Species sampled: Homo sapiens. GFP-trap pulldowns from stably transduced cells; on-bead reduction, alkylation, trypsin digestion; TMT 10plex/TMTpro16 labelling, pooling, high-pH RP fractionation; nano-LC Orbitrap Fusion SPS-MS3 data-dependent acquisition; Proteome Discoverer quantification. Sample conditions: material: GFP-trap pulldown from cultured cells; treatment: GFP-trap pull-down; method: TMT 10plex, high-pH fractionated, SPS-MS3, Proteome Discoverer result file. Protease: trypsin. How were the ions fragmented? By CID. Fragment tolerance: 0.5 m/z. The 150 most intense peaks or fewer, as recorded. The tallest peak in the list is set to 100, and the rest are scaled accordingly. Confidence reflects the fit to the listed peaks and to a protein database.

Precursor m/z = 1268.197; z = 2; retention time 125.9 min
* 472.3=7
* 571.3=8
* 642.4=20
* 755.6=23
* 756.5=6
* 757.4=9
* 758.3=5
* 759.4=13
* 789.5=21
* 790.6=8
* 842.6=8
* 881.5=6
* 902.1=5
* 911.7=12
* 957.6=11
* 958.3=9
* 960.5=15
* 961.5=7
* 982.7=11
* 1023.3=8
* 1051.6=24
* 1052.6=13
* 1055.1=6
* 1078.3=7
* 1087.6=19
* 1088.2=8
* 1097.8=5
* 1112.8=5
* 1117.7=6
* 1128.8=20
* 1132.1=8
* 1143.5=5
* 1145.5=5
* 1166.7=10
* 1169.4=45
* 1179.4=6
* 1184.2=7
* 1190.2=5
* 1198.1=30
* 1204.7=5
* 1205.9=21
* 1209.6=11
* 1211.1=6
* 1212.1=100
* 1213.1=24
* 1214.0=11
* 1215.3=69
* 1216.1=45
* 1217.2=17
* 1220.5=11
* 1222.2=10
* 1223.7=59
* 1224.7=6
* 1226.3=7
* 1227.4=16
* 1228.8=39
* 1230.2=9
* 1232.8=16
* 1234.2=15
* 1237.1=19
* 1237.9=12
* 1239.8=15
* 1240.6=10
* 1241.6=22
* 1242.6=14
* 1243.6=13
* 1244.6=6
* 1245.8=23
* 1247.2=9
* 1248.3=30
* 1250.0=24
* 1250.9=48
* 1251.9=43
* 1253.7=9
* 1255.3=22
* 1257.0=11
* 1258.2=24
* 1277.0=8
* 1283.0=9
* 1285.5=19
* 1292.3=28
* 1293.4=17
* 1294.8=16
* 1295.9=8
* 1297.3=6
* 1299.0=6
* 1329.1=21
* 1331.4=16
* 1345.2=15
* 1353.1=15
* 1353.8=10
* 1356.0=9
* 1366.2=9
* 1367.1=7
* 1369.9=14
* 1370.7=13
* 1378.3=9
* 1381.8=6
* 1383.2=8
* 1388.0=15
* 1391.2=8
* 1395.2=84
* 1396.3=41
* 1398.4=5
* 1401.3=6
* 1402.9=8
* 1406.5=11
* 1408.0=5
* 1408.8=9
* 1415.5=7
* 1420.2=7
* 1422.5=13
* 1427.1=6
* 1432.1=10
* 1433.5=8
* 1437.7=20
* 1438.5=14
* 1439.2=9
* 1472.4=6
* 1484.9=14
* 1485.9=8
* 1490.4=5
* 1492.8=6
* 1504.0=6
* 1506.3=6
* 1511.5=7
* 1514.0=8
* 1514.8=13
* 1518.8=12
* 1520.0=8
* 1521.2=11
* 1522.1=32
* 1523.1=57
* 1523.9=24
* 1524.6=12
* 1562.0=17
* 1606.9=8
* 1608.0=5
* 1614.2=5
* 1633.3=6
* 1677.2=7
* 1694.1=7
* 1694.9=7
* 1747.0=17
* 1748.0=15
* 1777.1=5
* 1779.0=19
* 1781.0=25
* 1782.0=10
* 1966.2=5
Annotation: 1223.7 = b10-H2O, 1781.0 = y13, 1051.6 = y6, 755.6 = b5, 1241.6 = b10, 789.5 = y4, 642.4 = b4, 1128.8 = b9, 1747.0 = b14, 1294.8 = y8, 1748.0 = b14 13C, 1242.6 = b10 13C, 1484.9 = b12, 1369.9 = b11, 1052.6 = y6 13C, 1370.7 = b11 13C, 911.7 = b7-H2O, 982.7 = b8-H2O, 1166.7 = y7, 1782.0 = y13 13C, 571.3 = b3, 842.6 = b6, 790.6 = y4 13C, 1606.9 = y11, 1295.9 = y8 13C, 1485.9 = b12 13C, 1694.1 = y12, 472.3 = b2, 1694.9 = y12 13C, 756.5 = b5 13C, 1608.0 = y11 13C, 1408.0 = y9
Peptide: [TMT6plex]-EIVAISSAQLQDFDWQVK[TMT6plex]
Probability correct: 90%
Not ruled out: none in contention
Molecular formula: C110[13C]8H185N25[15N]2O34 | Backbone bonds with an ion: 11 of 17 | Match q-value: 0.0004 | Source protein: COMM domain-containing protein 8 (COMMD8, Q9NX08) | Organism: Homo sapiens | Order not fixed by the main ion series: E1-I2, A8-Q9, F13-D14, W15-K18